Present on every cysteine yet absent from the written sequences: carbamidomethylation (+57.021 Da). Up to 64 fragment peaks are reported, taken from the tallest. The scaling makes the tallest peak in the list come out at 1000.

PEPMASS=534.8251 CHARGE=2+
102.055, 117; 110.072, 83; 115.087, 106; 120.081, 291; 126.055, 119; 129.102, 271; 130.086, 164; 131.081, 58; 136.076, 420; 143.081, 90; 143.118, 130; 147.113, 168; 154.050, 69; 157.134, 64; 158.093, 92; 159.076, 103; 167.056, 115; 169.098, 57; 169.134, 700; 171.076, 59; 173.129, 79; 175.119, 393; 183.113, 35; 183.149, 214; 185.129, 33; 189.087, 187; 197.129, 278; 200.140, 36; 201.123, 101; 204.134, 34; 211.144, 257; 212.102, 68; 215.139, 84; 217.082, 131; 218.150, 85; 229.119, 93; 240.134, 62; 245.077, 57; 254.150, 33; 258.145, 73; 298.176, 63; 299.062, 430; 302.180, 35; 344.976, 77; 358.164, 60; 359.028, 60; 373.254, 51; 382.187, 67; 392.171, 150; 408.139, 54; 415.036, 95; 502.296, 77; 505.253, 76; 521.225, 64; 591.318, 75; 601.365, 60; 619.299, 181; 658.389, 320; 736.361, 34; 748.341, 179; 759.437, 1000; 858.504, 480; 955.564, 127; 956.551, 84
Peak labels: 102.055 imm. E | 158.093 y1-NH3 | 175.119 y1 | 183.149 a2 | 211.144 b2 | 240.134 VTG-H2O internal | 258.145 VTG internal | 298.176 PVT internal | 373.254 y3 | 502.296 y4 | 601.365 y5 | 658.389 y6 | 759.437 y7 | 858.504 y8 | 955.564 y9
Suggested sequence: LPVTGVEVVR, near certain
Modified residues: none | Formula: C48H85N13O14 | Theoretical neutral mass: 1067.6339 Da | Mass error: +1.6 ppm | Share of listed intensity explained: 36% | Cleavages seen: 8 of 9 | Source protein: Malic enzyme (PTTT1_LOCUS10536, A0A8J9T0Z8) | Location: 5-14 | Taxon: Phaeodactylum tricornutum | Observed mass: 1067.636 Da

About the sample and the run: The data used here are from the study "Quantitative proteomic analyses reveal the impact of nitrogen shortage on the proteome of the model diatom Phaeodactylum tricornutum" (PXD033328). The biological material was derived from Phaeodactylum tricornutum. The sample: strain: Pt1 CCMP2561; material: cells; time: 7 days. Protein cleavage by trypsin. These are HCD spectra acquired on Q Exactive HF.